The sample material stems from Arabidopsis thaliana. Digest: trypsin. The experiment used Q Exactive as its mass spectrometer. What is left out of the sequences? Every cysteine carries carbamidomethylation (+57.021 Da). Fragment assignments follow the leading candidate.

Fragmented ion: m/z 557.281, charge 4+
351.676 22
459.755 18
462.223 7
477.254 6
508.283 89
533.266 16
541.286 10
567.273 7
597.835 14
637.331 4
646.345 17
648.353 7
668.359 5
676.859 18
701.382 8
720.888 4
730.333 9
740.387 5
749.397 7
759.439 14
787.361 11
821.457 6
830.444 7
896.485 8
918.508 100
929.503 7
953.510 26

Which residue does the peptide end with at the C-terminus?
Lysine, symbol K.

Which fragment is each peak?
y4+	462.223
y5+	533.266
y6+	646.345
y7+	759.439
y8+	896.485
y9+	953.510
y9++	477.254
y10++	541.286
y11++	597.835
y12++	648.353
y13++	676.859
b6+	567.273
b7+	730.333
b8+	787.361
y13-NH3++	668.359
y15-NH3++	740.387

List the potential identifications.
GPAHFGYGSGTLQGHLLAGEEK (confidence 0.99)